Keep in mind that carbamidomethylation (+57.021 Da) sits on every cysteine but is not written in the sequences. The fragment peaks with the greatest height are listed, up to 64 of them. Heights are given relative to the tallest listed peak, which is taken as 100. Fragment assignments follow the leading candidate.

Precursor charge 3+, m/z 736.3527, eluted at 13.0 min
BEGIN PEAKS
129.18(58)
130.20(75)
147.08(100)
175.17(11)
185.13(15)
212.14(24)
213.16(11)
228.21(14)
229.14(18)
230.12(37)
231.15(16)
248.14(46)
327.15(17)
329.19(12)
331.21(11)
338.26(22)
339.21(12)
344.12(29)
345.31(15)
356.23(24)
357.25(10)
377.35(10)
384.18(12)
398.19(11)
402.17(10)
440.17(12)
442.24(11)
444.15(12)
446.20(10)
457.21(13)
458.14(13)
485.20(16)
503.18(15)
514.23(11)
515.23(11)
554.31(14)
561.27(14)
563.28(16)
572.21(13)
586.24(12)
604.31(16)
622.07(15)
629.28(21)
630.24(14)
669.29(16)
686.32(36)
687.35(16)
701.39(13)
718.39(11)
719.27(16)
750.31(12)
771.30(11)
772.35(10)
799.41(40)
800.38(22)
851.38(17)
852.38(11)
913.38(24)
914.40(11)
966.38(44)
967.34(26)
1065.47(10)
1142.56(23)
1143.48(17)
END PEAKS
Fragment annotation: {"y1 +Q": 147.08, "y2 +T": 248.14, "y7": 750.31, "y8 +T": 851.38, "y9 +D": 966.38, "y10 +V": 1065.47, "b2 +KV": 228.21, "b3 +Q": 356.23, "b4 +T": 457.21, "b4²⁺": 229.14, "b6 +GD": 629.28, "b7 +G": 686.32, "b8 +I": 799.41, "b9 +N": 913.38, "b11 +ND": 1142.56, "b11²⁺": 572.21, "y1-H2O": 129.18, "y2-H2O": 230.12, "y5-H2O": 503.18, "b7-NH3": 669.29, "b5 or b10²⁺": 514.23, "b7 iso1": 687.35, "b8 iso1": 800.38, "y8 iso1": 852.38, "b9 iso1": 914.40, "y9 iso1": 967.34, "b11 iso1": 1143.48}
Ranked matches:
1) KVQTGDGINNDVDTKTDGTTQ (confident)
PTMs: none
Molecular formula: C88H147N27O39
Monoisotopic mass: 2206.0349 Da
Mass error: +0.6 ppm
Share of listed intensity explained: 55%
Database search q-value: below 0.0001
From protein: Uncharacterized protein YbgS (ybgS, P0AAV6)
Residues: 106-126
Precursor neutral mass: 2206.036 Da
Order taken from the database: K1-V2, G5-D6, N10-D11, K15-T19

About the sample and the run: Sample: Escherichia coli. Clinical Escherichia coli and Klebsiella pneumoniae isolates were profiled by whole genome sequencing, broth microdilution susceptibility testing and shotgun proteomics to see which antimicrobial resistance proteins can be detected by LC-MS/MS and explain resistance to beta-lactams, aminoglycosides and fluoroquinolones. Protein abundances, including porins, were compared between resistant and susceptible isolates. Sample conditions: material: cell pellet; medium: Mueller-Hinton II broth; time: overnight culture. The peptides result from digestion with trypsin. The fragmentation method was HCD, and the measurements were made on Orbitrap Fusion Lumos. MS2 resolution: low (0.5 m/z tolerance).